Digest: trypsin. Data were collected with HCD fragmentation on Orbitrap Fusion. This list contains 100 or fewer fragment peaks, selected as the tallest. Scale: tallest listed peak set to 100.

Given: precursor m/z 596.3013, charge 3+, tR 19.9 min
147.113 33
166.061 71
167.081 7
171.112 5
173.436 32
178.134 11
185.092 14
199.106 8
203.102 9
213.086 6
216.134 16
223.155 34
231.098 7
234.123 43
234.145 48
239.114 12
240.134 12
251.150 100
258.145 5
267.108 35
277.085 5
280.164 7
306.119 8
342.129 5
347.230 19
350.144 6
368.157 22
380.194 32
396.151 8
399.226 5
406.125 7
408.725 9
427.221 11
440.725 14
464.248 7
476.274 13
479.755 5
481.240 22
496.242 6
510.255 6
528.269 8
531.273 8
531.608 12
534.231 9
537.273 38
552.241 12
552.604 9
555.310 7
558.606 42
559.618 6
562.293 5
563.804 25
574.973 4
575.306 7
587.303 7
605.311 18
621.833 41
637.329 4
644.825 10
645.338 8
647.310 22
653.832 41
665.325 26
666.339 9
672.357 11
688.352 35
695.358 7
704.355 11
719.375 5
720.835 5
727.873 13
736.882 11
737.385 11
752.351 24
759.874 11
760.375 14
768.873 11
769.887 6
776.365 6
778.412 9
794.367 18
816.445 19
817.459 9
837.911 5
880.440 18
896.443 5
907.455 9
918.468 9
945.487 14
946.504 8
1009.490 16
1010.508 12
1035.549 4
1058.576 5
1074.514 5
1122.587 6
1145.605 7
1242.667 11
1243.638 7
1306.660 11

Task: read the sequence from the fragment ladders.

Precursor: m/z 596.3013; charge: 3+; neutral mass: 1785.882 Da.

Take water plus a proton (19.018) as the start and read the y series from the C-terminus:
y1 147.113: +128.095 = K
y2 234.145: +87.032 = S
y3 347.230: +113.085 = L/I
y4 476.274: +129.044 = E
y5 605.311: +129.037 = E
y6 752.351: +147.040 = M(+15.99)
y7 880.440: +128.089 = K
y8 1009.490: +129.050 = E
y9 1122.587: +113.097 = L/I
y11 1306.660: +184.073 = possibly P + S (order not shown)
From the last y ion to the whole peptide (MH+): 480.23 = a stretch that the mass alone does not identify

In the b series, reading runs from the N-terminus and begins at a proton (1.007):
b2 251.150: +250.143 = possibly H + L/I (order not shown)
b3 380.194: +129.044 = E
b4 481.240: +101.046 = T
b6 665.325: +184.085 = possibly P + S (order not shown)
b7 778.412: +113.087 = L/I
b8 907.455: +129.043 = E
b9 1035.549: +128.094 = K

These singly charged ions give only part of the sequence: (250.143 Da)ET(184.085 Da)LEKM(ox)EELSK. Read L as L or I.

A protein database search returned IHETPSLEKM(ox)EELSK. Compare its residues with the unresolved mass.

The gap of 250.143 is IH, calculated 250.143.
The gap of 184.085 is PS, calculated 184.085.
Peptide mass: 1785.882 Da (calculated).

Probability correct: 99%
Fragment assignments: 251.150 b2; 234.145 y2; 558.606 y14³⁺; 653.832 y11²⁺; 621.833 y11-CH4SO²⁺; 688.352 y6-CH4SO; 267.108 int(HE); 223.155 a2; 147.113 y1; 380.194 b3; 665.325 b6; 752.351 y6; 481.240 b4; 647.310 b6-H2O; 368.157 int(HET); 816.445 y7-CH4SO; 347.230 y3; 605.311 y5; 880.440 y7; 1009.490 y8; 216.134 y2-H2O; 945.487 y8-CH4SO; 185.092 int(PS); 760.375 y13-NH3²⁺; 440.725 y7²⁺; 476.274 y4; 239.114 int(HE-CO); 240.134 int(EK-H2O); 737.385 y13-CH4SO²⁺ 13C; 768.873 y13²⁺; 672.357 y12-CH4SO²⁺; 427.221 int(PSLE); 759.874 y13-H2O²⁺; 1242.667 y11-CH4SO; 1306.660 y11; 704.355 y12²⁺; 736.882 y13-CH4SO²⁺; 644.825 y11-H2O²⁺; 907.455 b8; 778.412 b7; 408.725 y7-CH4SO²⁺; 203.102 int(ET-CO); 199.106 int(TP); 695.358 y12-H2O²⁺; 231.098 int(ET); 587.303 y5-H2O; 167.081 int(PS-H2O); 406.125 int(M(ox)EE); 575.306 precursor-CH4SO³⁺ 13C; 1145.605 y10-CH4SO; 213.086 int(ET-H2O); 1122.587 y9; 496.242 y8-H2O²⁺; 350.144 int(HET-H2O); 171.112 int(TP-CO); 1058.576 y9-CH4SO; 399.226 int(TPSL); 720.835 b12²⁺; 277.085 int(M(ox)E); 258.145 int(EK); 1035.549 b9; 574.973 precursor-CH4SO³⁺; 637.329 a6